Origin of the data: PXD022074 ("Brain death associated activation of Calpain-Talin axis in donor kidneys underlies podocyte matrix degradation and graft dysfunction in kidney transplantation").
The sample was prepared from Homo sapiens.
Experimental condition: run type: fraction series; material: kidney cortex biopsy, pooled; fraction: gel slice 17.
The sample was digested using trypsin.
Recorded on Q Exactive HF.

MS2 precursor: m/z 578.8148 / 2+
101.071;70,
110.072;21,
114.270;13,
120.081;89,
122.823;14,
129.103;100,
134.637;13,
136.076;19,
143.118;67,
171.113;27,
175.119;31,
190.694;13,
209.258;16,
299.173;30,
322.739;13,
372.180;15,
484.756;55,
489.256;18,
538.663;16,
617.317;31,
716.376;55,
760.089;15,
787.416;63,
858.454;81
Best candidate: GLQAAVQQWR, 99%
Molecular formula: C51H81N17O14; Error: +0.1 ppm; Intensity explained: 53%; Cleavages seen: 7 of 9; Protein's organism: Homo sapiens; Measured neutral mass: 1155.615 Da; Residues the ladder does not order: G1-L2, Q8-W9
Assignments: y1 at 175.12; y3 at 489.26; y4 at 617.32; y5 at 716.38; y6 at 787.42; y7 at 858.45; b2 at 171.11; b3 at 299.17; a2 at 143.12; Imm-Q at 101.07